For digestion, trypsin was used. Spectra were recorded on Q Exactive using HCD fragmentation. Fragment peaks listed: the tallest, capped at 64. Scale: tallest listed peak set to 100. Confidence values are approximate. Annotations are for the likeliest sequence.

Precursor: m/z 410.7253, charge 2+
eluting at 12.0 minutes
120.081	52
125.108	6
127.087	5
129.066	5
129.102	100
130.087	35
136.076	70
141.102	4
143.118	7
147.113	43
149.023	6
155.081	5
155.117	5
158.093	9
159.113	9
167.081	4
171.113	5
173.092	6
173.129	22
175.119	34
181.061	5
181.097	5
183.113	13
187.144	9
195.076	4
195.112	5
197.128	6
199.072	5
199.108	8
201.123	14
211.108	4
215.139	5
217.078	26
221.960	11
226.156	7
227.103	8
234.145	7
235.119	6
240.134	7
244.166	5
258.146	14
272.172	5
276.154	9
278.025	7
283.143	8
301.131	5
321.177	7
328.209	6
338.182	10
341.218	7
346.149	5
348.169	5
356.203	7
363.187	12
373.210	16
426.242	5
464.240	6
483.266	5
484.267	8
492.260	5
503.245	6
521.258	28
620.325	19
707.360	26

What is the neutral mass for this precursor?
(m/z − 1.00728) × 2 = 819.436 Da.

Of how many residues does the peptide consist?
Number of residues: 8.

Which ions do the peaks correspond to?
147.113 y1 +K, 276.154 y2 +E, 363.187 y3 +S, 464.240 y4 +T, 521.258 y5 +G, 620.325 y6 +V, 707.360 y7 +S, 201.123 b2 +LS, 129.102 y1-H2O, 130.087 y1-NH3, 258.146 y2-H2O, 503.245 y5-H2O, 183.113 b2-H2O, 173.129 a2

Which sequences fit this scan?
LSVGTSEK [0.99]